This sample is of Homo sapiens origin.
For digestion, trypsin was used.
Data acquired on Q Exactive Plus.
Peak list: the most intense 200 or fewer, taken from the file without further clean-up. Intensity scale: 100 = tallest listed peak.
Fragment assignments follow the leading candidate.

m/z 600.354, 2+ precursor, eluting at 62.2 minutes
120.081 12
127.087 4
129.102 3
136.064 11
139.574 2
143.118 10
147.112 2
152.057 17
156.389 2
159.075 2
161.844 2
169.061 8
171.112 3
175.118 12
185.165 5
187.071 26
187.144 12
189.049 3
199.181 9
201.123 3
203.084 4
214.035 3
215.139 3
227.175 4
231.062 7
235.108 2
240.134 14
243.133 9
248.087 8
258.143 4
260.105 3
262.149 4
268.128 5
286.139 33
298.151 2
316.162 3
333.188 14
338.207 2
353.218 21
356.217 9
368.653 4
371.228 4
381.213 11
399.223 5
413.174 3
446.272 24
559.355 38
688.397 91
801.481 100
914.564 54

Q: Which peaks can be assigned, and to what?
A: 159.075: a2 | 169.061: b2-18 | 175.118: y1 | 187.071: b2 | 199.181: int II-28 | 215.139: int IE-28 | 227.175: int II | 243.133: int IE | 258.143: a3 | 262.149: y2 | 268.128: b3-18 | 286.139: b3 | 316.162: y3-17 | 333.188: y3 | 338.207: int IIE-18 | 356.217: int IIE | 371.228: a4 | 381.213: b4-18 | 399.223: b4 | 446.272: y4 | 559.355: y5 | 688.397: y6 | 801.481: y7 | 914.564: y8

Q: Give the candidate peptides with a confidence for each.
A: EGVIIEILASR
Confidence: 99%
Could also be: none in contention

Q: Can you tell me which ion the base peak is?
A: The m/z 801.481 peak is y7, meaning the last 7 residues (IEILASR), charge 1+.

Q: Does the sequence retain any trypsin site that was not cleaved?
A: None were missed.

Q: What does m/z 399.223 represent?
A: You are looking at b4 at m/z 399.223, which corresponds to the first 4 residues (EGVI), charge 1+.

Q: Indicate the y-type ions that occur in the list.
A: y1, y2, y3, y4, y5, y6, y7 and y8.